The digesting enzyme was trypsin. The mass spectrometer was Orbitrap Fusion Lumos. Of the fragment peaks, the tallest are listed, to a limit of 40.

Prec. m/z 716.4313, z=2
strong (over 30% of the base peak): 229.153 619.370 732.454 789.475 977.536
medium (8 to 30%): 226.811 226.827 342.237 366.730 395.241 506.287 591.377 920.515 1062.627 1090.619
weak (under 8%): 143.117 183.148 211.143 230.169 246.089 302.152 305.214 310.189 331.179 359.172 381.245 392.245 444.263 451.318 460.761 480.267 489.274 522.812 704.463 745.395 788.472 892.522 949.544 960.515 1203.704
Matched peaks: y2 at 229.153 | y3 at 342.237 | b1 at 392.245 | b2 at 506.287 | b3 at 619.370 | b4 at 732.454 | b5 at 789.475 | b6 at 920.515 | b7 at 977.536 | b8 at 1090.619 | b9 at 1203.704 | y2-H2O at 211.143 | b7-NH3 at 960.515 | a3 at 591.377 | a4 at 704.463 | a6 at 892.522 | a7 at 949.544 | a8 at 1062.627 | int(GMG) at 246.089 | int(IGM) at 302.152 | int(IGMG) at 359.172 | int(GILP) at 381.245 | cleaved tag at 305.214
Peptide matches:
- (tmtpro)-SNLIGMGILPL (99%)
Modified residues: a TMTpro tag on the N-terminus
Molecular formula: C59[13C]7H115N13[15N]2O17S
Calculated mass: 1430.8492 Da
Mass error: -0.8 ppm
Bonds covered: 9 of 10
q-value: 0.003
Observed mass: 1430.848 Da
Specificity: one end was not made by the enzyme